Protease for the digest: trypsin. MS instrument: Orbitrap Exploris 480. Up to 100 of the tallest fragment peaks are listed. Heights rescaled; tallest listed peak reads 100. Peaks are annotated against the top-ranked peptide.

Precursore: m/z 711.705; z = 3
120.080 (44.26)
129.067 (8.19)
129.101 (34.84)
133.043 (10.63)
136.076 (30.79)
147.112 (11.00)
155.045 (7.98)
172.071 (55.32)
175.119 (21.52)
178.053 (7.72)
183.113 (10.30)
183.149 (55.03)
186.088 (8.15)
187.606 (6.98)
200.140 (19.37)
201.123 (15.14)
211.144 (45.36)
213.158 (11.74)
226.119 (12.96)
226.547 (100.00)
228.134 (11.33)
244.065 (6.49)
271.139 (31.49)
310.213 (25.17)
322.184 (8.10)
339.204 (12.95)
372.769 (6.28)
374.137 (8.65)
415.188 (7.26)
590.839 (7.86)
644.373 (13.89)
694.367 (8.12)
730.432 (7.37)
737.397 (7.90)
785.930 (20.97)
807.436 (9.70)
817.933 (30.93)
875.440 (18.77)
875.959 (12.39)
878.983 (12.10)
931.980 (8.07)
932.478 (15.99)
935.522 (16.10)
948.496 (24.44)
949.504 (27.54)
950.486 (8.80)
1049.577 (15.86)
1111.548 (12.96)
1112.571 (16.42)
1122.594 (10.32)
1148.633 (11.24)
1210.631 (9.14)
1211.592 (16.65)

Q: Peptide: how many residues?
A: 19 residues long.

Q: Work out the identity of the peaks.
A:
  136.076 immonium Y
  155.045 b2-NH3
  172.071 b2
  175.119 y1
  271.139 b3
  374.137 internal-PM(+15.99)E
  644.373 y6
  785.930 y14-CH4SO++
  807.436 y7
  817.933 y14++
  875.440 y15++
  931.980 y16++
  932.478 y16++ isotope
  935.522 y8
  1049.577 y9
  1148.633 y10

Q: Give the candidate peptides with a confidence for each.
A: GNVIDPM(+15.99)EIVNKYGADILR, probability 98%

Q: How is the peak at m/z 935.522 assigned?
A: m/z: 935.522 | Ion: y8 | Description: the last 8 residues (KYGADILR), charge 1+

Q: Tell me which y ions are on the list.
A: y1, y6, y7, y8, y9, y10, y14, y15 and y16.

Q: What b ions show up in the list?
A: b2 and b3.

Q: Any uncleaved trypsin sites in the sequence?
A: Yes, 1: after K12.